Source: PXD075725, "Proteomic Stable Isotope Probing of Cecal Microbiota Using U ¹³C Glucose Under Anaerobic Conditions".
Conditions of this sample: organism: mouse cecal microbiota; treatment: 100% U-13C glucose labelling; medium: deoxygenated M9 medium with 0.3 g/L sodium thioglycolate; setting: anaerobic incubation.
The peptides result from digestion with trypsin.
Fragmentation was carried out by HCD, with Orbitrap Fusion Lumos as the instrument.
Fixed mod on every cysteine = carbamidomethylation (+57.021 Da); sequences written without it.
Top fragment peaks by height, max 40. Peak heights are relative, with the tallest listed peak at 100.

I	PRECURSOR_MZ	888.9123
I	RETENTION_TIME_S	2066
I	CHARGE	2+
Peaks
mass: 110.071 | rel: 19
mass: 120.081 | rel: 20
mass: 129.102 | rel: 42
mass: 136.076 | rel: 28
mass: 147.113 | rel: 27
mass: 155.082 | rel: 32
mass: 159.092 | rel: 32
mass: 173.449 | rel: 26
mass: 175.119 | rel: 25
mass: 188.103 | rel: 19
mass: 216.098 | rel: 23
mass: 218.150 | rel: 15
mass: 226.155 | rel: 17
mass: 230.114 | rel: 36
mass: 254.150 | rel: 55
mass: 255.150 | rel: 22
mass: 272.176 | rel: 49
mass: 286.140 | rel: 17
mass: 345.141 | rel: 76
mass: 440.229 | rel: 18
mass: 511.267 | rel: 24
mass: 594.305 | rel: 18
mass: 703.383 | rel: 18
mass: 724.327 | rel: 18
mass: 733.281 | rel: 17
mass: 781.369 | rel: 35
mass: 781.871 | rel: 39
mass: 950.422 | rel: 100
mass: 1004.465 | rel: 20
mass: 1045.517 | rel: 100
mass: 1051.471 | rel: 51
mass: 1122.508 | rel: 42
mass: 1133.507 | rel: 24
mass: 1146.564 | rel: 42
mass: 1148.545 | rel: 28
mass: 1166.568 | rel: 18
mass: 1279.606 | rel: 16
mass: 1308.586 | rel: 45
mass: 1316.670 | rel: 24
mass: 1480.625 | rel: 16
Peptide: NTPGVWATPEGGGYGDAK - 90%
Modifications: none; Theoretical neutral mass: 1775.8115 Da; Precursor error: -0.8 ppm; Share of listed intensity explained: 47%; Bonds covered: 8 of 17; Order taken from the database: N1-T2, P3-V5, P9-E10, G11-D16
What each peak is: y10 at 950.422, internal-PGV at 254.150, y11 at 1051.471, y13 at 1308.586, y12 at 1122.508, y1-H2O at 129.102, y16²⁺ 13C at 781.871, y16²⁺ at 781.369, immonium W at 159.092, immonium Y at 136.076, y1 at 147.113, internal-PGVWA at 511.267, b2 at 216.098, a2 at 188.103, y8 at 724.327, internal-PGVW at 440.229, y2 at 218.150
Probably co-isolated: TQDLGLTPQESEQLSK/2 at m/z 887.45, with b2 at 230.114, b3 at 345.141, y9 at 1045.517, y10 at 1146.564, y12 at 1316.670